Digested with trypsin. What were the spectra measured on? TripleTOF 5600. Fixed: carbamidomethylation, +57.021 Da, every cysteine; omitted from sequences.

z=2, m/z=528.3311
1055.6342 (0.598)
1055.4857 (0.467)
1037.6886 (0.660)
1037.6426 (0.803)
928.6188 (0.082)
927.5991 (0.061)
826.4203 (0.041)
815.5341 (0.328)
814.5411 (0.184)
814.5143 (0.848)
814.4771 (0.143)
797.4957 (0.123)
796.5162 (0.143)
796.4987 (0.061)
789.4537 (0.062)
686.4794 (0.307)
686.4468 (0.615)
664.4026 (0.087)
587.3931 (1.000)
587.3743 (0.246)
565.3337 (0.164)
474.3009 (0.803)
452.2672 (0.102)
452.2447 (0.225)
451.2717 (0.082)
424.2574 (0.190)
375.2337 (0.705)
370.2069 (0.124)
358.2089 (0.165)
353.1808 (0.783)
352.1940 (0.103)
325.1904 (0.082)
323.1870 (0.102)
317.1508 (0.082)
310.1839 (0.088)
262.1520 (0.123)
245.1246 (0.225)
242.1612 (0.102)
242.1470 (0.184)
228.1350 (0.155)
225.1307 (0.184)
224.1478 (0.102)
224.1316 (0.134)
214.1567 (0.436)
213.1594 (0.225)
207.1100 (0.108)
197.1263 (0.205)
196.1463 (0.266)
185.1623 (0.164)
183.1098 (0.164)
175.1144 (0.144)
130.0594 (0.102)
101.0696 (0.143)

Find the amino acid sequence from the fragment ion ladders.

At charge 2+, a precursor m/z of 528.3311 gives a neutral mass of 1054.648 Da.

y ladder, read from the C-terminal end, beginning with water plus a proton (19.018):
y2 262.1520: +243.1342 = possibly D + K, or R + S
y3 375.2337: +113.0817 = L/I
y4 474.3009: +99.0672 = V
y5 587.3931: +113.0922 = L/I
y6 686.4468: +99.0537 = V
y7 814.5143: +128.0675 = Q
y8 927.5991: +113.0848 = L/I
From the last y ion to the intact peptide (MH+): 128.06 = Q

Beginning at a proton (1.007), read the b ions from the N-terminus:
b2 242.1470: +241.1397 = possibly L/I + Q
b3 370.2069: +128.0599 = Q

Partial sequence: QLQVLVL[243.1342]. I and L are not distinguished.

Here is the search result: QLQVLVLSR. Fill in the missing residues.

SR weighs 243.133, for the gap of 243.1342.
Whole peptide: calculated 1054.650 Da, measured 1054.648.

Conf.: 99%
Interpreted peaks: a1 101.0696, internal VL-CO 185.1623, internal VL 213.1594, a2 214.1567, internal QV 228.1350, b2 242.1470, y2-NH3 245.1246, y2 262.1520, b3-H2O 352.1940, b3-NH3 353.1808, y3-NH3 358.2089, b3 370.2069, y3 375.2337, b4-H2O 451.2717, b4-NH3 452.2447, y4 474.3009, b5-NH3 565.3337, y5 587.3931, b6-NH3 664.4026, y6 686.4468, y7-H2O 796.4987, y7-NH3 797.4957, y7 814.5143, y8 927.5991